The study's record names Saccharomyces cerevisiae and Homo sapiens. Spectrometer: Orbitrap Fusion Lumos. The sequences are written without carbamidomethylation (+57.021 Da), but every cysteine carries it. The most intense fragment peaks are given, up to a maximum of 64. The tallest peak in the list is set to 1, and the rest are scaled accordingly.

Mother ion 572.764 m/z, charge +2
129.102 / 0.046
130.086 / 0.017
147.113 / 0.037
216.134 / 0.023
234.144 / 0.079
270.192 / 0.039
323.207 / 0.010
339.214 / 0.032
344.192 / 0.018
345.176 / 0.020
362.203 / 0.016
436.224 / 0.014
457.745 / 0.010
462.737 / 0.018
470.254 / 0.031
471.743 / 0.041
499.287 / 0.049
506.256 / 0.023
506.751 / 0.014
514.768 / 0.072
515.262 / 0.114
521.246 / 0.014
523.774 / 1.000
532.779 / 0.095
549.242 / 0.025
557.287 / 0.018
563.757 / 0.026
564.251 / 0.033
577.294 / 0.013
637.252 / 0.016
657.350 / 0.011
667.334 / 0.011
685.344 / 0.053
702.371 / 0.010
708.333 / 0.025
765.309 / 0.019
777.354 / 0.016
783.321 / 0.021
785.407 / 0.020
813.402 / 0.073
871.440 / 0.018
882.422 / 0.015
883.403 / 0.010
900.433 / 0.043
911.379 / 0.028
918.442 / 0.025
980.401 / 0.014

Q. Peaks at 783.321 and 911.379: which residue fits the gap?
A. Difference 128.058, in line with glutamine (Q) (residue mass 128.059).

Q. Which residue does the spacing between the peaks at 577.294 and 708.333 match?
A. It works out to 131.039, which fits methionine (M) (residue mass 131.040).

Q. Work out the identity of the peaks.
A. 129.102 = y1-H2O; 130.086 = y1-NH3; 147.113 = y1; 216.134 = y2-H2O; 234.144 = y2; 270.192 = b2; 339.214 = b3-H3PO4; 344.192 = y3-H2O; 345.176 = y3-NH3; 362.203 = y3; 470.254 = b4-H3PO4; 523.774 = parent-H3PO4²⁺; 557.287 = b5-H3PO4; 563.757 = parent-H2O²⁺; 564.251 = parent-NH3²⁺; 577.294 = y5; 637.252 = b5-H2O; 685.344 = b6-H3PO4; 708.333 = y6; 765.309 = b6-H2O; 777.354 = y7-H3PO4; 783.321 = b6; 813.402 = b7-H3PO4; 900.433 = b8-H3PO4; 911.379 = b7; 980.401 = b8-H2O

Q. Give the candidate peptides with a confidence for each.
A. RLS(+79.97)MSQQSK (99%)

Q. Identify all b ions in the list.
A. b2, b6 and b7.

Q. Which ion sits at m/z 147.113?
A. m/z 147.113 represents y1, namely the last residue (K), charge 1+.

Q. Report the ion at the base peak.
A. You are looking at parent-H3PO4²⁺ at m/z 523.774, which corresponds to the whole peptide after loss of phosphoric acid.

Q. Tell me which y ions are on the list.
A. y1, y2, y3, y5 and y6.